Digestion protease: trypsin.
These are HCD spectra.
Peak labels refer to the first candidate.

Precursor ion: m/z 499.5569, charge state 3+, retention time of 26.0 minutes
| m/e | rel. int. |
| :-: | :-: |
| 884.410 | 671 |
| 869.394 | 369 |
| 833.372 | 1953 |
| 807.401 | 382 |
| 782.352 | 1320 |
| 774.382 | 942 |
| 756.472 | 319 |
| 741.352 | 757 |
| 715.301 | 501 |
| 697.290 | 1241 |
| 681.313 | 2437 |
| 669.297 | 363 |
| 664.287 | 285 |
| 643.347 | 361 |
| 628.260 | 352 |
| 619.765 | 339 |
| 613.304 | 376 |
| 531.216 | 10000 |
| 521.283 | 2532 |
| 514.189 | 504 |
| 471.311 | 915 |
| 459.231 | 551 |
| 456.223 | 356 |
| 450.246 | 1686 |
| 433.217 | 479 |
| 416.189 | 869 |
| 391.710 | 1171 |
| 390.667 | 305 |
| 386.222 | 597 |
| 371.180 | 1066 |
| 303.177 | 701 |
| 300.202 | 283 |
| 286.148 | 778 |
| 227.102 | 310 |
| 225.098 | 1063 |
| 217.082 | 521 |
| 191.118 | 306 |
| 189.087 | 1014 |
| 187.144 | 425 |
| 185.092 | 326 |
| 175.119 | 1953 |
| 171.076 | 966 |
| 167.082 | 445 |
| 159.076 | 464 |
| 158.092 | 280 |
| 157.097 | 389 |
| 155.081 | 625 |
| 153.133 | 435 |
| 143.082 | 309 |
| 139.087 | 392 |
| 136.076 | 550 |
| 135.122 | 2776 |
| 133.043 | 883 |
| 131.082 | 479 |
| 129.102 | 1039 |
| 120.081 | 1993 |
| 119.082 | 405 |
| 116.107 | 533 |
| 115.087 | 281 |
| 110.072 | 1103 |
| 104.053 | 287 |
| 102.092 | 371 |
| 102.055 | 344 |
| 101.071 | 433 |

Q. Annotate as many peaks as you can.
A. 175.119 -> y1 +R; 303.177 -> y2 +Q; 450.246 -> y3 +F; 521.283 -> y4 +A; 681.313 -> y5 +C[+57.0215]; 869.394 -> y7 +ST; 416.189 -> b4; 531.216 -> b5 +D; 715.301 -> b7 +PS; 158.092 -> y1-NH3; 286.148 -> y2-NH3; 433.217 -> y3-NH3; 664.287 -> y5-NH3; 514.189 -> b5-NH3; 697.290 -> b7-H2O; 157.097 -> int PS-CO; 167.082 -> int PS-H2O; 171.076 -> int ST-H2O; 185.092 -> int PS; 189.087 -> int ST; 101.071 -> Imm-Q; 120.081 -> Imm-F; 133.043 -> Imm-C(cam)

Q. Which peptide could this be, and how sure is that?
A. RDSGDPSTC[+57.0215]AFQR [99%]

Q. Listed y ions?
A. y1, y2, y3, y4, y5 and y7.

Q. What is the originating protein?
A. Secreted phosphoprotein 24 (Spp2, Q8K1I3), residues 88 to 100.

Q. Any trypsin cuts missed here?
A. The sequence shows 1: after R1.